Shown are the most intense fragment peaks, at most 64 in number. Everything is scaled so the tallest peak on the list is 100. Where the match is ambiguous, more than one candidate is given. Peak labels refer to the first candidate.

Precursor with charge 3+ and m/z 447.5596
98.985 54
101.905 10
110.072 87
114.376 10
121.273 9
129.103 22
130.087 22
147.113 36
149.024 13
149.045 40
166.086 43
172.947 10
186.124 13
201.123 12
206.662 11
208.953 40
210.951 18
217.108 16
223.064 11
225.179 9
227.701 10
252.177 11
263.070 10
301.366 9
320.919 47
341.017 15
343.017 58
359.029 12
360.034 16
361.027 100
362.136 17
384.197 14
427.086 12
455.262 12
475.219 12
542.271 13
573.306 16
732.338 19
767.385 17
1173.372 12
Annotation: 110.072 immonium H | 147.113 y1 | 129.103 y1-18 | 130.087 y1-17 | 767.385 y7 | 362.136 b3 | 384.197 y7(2+) | 542.271 y5 | 475.219 b4
Peptide call: VM[Oxidation]DIVPQNGHSK 0.90
Elemental formula: C56H93N17O19S
Monoisotopic mass: 1339.6554 Da
Explained intensity: 26%
Bond coverage: 5 of 11
Stretches of unproven order: V1-D3, P6-Q7, N8-S11

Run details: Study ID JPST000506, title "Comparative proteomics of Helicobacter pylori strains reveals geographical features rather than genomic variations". Proteins were digested with trypsin.